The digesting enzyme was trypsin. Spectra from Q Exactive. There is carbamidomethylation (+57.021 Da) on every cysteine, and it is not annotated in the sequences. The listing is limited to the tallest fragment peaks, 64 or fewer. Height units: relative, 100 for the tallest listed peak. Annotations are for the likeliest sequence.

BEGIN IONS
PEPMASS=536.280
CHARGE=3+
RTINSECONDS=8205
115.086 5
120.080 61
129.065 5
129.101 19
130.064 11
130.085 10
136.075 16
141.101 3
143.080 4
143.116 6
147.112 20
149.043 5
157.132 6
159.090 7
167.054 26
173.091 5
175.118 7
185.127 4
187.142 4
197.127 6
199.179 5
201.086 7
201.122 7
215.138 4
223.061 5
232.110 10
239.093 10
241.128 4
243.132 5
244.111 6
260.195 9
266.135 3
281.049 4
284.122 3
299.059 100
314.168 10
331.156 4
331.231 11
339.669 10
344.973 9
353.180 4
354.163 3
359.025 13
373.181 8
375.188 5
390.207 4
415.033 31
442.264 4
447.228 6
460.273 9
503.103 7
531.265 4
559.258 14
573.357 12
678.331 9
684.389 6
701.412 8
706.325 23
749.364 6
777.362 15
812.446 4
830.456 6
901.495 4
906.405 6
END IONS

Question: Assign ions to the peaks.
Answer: 147.11 = y1; 260.20 = y2; 331.23 = y3; 460.27 = y4; 573.36 = y5; 701.41 = y6; 830.46 = y7; 901.50 = y8; 373.18 = b3; 559.26 = b4; 706.33 = b5; 777.36 = b6; 906.41 = b7; 129.10 = y1-H2O; 130.09 = y1-NH3; 442.26 = y4-H2O; 684.39 = y6-NH3; 812.45 = y7-H2O; 241.13 = b2-NH3; 531.27 = a4; 678.33 = a5; 749.36 = a6; 314.17 = int LEA; 120.08 = F immonium; 159.09 = W immonium

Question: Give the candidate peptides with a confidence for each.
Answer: {"TRDWFAEQLEALK": "99%"}

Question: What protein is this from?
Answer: Apolipoprotein C-I (A0A2R2UL18), residues 47 to 59; it is shared, with other genes numbering 1.

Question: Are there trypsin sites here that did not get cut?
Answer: The number of missed sites is 1: after R2.